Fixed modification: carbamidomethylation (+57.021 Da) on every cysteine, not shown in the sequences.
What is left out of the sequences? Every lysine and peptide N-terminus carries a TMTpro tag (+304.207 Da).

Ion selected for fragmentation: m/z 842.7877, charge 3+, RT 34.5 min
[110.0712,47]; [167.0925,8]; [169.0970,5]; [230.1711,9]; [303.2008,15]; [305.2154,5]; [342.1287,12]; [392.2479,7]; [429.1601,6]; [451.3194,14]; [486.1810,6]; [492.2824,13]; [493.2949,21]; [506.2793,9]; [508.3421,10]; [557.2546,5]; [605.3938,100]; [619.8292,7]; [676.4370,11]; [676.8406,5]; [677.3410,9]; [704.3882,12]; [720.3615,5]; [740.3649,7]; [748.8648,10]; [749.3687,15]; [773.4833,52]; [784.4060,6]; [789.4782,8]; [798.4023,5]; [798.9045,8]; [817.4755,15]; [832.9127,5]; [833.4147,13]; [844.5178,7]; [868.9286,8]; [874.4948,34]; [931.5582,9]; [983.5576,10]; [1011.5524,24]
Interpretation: STPNLGHPEDSGVSAPAPGK 0.99
Calculated monoisotopic mass: 2525.3371 Da | Mass error: +1.6 ppm | Intensity explained: 90% | Backbone bonds with an ion: 16 of 19 | Protein: E3 ubiquitin-protein ligase BRE1B (RNF40, O75150) | Species: Homo sapiens | Measured neutral mass: 2525.341 Da | Order not shown by the fragments: P3-N4, P8-D10
Explained peaks:
- 110.0712: H immonium
- 169.0970: int AP
- 303.2008: y3++
- 305.2154: cleaved tag
- 342.1287: int PED
- 392.2479: b1
- 429.1601: int PEDS
- 451.3194: y1
- 486.1810: int PEDSG
- 493.2949: b2
- 506.2793: b7++
- 508.3421: y2
- 605.3938: y3
- 676.4370: y4
- 676.8406: b10++
- 704.3882: b4
- 720.3615: b11++
- 740.3649: b12-NH3++
- 748.8648: b12++
- 749.3687: b12++ isotope
- 773.4833: y5
- 789.4782: a5
- 798.4023: b13++
- 798.9045: b13++ isotope
- 817.4755: b5
- 832.9127: b14-H2O++
- 833.4147: b14-NH3++
- 844.5178: y6
- 868.9286: b15-NH3++
- 874.4948: b6
- 931.5582: y7
- 983.5576: a7
- 1011.5524: b7

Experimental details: The sample is from Homo sapiens. Experimental condition: material: cells. Digestion: trypsin. For these spectra the fragmentation method was HCD.